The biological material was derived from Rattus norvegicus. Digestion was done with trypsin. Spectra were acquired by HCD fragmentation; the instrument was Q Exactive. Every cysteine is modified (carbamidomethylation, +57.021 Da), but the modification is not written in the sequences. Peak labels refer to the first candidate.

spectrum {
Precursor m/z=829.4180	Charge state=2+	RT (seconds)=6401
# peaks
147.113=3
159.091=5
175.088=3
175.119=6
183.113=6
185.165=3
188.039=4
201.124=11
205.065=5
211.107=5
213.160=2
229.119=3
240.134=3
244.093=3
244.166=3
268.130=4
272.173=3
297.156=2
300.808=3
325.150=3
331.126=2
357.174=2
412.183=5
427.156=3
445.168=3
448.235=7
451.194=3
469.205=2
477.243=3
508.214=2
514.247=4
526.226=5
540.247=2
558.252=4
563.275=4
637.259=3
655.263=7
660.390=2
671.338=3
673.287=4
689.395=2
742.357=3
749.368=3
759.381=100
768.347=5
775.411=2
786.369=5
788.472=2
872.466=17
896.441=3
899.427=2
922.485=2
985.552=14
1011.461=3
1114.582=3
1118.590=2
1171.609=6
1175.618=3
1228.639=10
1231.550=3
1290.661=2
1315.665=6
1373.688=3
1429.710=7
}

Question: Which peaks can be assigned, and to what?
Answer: y1 at 175.119 | a2 at 201.124 | b2-H2O at 211.107 | b2 at 229.119 | internal GGE at 244.093 | b3-H2O at 268.130 | b4-H2O at 325.150 | internal SGGE at 331.126 | b5-H2O at 412.183 | y3 at 448.235 | b6-H2O at 469.205 | b7-H2O at 526.226 | b8-H2O at 655.263 | b8 at 673.287 | y6-NH3 at 742.357 | y6 at 759.381 | b9-H2O at 768.347 | b9 at 786.369 | y7 at 872.466 | y8 at 985.552 | y9 at 1114.582 | y10 at 1171.609 | y11 at 1228.639 | y12 at 1315.665 | y14 at 1429.710

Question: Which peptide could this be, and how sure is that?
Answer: EVGGSGGELIPVDCLR
Estimated confidence: near certain